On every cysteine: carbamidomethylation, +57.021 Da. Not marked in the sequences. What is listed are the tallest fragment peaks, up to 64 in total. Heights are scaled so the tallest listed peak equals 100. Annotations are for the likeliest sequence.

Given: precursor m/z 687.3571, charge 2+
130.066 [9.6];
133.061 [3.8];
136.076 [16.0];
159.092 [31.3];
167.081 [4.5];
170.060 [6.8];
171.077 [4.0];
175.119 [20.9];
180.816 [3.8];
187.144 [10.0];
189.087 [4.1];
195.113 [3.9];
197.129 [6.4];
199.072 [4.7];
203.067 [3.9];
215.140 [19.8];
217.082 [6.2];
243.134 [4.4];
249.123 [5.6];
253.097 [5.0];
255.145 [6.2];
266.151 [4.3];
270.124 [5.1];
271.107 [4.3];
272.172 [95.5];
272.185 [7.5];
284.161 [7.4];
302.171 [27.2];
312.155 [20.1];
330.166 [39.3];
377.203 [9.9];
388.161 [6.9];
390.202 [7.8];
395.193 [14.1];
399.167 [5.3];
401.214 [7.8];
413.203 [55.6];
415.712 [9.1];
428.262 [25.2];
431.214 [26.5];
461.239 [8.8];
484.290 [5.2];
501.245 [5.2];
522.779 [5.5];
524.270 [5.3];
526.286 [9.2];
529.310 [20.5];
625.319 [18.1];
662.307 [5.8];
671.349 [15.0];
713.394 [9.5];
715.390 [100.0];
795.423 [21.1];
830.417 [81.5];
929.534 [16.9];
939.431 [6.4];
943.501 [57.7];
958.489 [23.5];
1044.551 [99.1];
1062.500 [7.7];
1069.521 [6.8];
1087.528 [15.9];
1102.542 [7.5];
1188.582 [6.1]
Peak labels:
mz,ion
175.12,y1+ +R
272.17,y2+ +P
401.21,y3+ +E
529.31,y4+ +K
715.39,y5+ +W
830.42,y6+ +D
415.71,y6++
943.50,y7+ +L
1044.55,y8+ +T
522.78,y8++
217.08,b2+ +(+27.99)-ST
330.17,b3+ +I
431.21,b4+ +T
1102.54,b9+
255.15,y2-NH3+
199.07,b2-H2O+
312.16,b3-H2O+
413.20,b4-H2O+
526.29,b5-H2O+
189.09,a2+
302.17,a3+
187.14,internal-TI-CO
197.13,internal-TI-H2O
215.14,internal-TI
159.09,immonium W
ID: (+27.99)-STITLDWKEPR 85%
Modifications: formylation on the N-terminus
Matched intensity: 69%
Cleavages seen: 9 of 10
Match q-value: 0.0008
Taxon: Mus musculus
Observed mass: 1372.700 Da

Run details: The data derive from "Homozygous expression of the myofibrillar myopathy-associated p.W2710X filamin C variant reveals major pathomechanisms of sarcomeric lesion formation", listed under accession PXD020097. Taxonomy: Mus musculus. The sample: material: soleus muscle fiber sarcoplasm, laser-microdissected; extract: tryptic digest. Enzyme: trypsin. MS used: Q Exactive.